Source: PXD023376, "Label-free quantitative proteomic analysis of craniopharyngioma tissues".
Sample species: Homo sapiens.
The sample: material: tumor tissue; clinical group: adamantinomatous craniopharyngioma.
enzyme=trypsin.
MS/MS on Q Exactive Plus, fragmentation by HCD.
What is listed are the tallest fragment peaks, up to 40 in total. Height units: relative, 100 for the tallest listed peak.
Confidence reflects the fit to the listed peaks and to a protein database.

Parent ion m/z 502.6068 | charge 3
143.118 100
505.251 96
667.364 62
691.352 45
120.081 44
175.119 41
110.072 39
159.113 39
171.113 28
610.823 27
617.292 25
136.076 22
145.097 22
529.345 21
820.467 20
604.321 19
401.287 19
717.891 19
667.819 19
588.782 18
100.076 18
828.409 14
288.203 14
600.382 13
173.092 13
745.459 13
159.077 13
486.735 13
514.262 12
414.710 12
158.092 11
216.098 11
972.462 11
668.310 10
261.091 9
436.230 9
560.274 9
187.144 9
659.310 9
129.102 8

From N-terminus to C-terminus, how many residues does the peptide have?
13 residues long.

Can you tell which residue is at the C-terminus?
Residue: arginine (R).

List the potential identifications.
* ATIERDGYAQILR (0.99)

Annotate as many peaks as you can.
175.119 [y1]; 288.203 [y2]; 401.287 [y3]; 529.345 [y4]; 600.382 [y5]; 820.467 [y7]; 610.823 [y10++]; 667.364 [y11++]; 717.891 [y12++]; 173.092 [b2]; 158.092 [y1-NH3]; 145.097 [a2]; 514.262 [int. IERD]; 136.076 [Imm-Y]

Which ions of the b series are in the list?
b2.